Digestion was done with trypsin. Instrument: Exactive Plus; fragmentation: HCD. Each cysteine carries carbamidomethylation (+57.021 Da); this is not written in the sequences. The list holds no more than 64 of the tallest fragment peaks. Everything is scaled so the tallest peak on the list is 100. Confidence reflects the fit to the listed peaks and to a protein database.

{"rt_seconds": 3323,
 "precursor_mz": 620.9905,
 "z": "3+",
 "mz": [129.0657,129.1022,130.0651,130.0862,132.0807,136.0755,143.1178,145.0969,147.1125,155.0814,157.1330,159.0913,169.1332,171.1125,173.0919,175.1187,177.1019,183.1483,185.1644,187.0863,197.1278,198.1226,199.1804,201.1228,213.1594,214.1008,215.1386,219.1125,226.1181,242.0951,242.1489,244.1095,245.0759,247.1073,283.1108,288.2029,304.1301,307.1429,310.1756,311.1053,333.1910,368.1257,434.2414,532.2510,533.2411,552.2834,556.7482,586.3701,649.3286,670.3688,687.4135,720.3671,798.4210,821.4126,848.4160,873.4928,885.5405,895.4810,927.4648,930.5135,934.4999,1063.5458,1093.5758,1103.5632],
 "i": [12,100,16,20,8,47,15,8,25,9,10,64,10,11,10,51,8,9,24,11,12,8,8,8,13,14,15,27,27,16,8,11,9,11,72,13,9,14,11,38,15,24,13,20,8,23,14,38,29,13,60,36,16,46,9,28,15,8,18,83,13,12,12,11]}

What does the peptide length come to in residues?
It has 16 residues.

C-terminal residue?
Lysine, symbol K.

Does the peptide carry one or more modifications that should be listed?
Modifications to report: none.

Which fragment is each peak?
147.1125 y1; 333.1910 y2; 434.2414 y3; 649.3286 y5; 720.3671 y6; 821.4126 y7; 934.4999 y8; 1063.5458 y9; 129.0657 b2; 670.3688 b6; 798.4210 b7; 927.4648 b8; 129.1022 y1-H2O; 130.0862 y1-NH3; 159.0913 immonium W

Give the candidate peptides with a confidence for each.
AGWNKLQELTASQTWK, confident
Probably co-isolated: M(+15.99)YGWTGQLLR/2 at m/z 620.81, with 175.1187 y1; 288.2029 y2; 311.1053 b2; 368.1257 b3; 586.3701 y5; 687.4135 y6; 873.4928 y7; 930.5135 y8; 1093.5758 y9